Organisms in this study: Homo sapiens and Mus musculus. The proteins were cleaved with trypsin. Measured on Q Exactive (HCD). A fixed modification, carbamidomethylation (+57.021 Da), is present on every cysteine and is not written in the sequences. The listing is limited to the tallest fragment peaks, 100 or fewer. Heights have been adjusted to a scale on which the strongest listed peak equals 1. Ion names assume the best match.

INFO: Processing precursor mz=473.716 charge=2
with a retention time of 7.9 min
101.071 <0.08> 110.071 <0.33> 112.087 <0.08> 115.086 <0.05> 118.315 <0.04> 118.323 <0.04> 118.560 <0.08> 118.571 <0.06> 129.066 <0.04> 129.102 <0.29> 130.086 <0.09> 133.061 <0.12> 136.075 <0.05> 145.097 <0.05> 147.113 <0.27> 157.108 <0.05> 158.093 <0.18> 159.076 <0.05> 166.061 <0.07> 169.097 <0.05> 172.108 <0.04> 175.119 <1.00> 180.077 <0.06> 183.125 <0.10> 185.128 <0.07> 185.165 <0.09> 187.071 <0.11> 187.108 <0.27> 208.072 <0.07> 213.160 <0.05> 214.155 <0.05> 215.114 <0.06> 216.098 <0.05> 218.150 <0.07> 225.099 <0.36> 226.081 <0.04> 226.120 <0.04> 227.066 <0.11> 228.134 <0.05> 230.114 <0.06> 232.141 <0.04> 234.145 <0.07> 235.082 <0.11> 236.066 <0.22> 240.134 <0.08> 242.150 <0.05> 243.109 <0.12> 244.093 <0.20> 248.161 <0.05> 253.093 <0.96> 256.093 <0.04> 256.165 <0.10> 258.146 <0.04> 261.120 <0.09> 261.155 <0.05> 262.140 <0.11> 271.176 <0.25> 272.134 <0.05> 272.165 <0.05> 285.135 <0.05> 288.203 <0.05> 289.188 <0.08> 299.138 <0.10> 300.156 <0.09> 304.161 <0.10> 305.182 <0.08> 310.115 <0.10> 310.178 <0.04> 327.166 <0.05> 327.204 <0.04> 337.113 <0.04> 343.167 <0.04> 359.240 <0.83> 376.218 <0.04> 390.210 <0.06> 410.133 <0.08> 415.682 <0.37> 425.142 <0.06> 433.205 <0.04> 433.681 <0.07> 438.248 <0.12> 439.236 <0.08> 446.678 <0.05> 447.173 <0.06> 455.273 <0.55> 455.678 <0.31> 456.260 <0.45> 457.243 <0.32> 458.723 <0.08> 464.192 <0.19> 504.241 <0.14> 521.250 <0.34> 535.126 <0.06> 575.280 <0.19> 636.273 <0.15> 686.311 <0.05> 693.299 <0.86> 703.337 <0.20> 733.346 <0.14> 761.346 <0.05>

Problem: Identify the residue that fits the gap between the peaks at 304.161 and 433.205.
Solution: Taking the difference yields 129.044, in agreement with glutamate (E), residue mass 129.043.

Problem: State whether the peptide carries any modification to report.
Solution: None to report.

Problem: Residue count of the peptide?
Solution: The peptide is 8 residues long.

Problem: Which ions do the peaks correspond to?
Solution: 101.071 [imm Q], 112.087 [imm R-NH3], 157.108 [y1-H2O+], 158.093 [y1-NH3+], 175.119 [y1+], 216.098 [a2+], 226.081 [b2-H2O+], 227.066 [b2-NH3+], 244.093 [b2+], 304.161 [y2+], 343.167 [y6-H2O++], 433.205 [y3+], 504.241 [y4+], 575.280 [y5+], 686.311 [y6-NH3+], 703.337 [y6+]

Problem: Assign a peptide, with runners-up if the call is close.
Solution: DQQAAEER (very strong)
Probably mixed in: DHGDMTNR, 2+, precursor 473.20. Ions: 253.093 [b2+], 310.115 [b3+], 390.210 [y3+], 425.142 [b4+], 521.250 [y4+], 636.273 [y5+], 693.299 [y6+]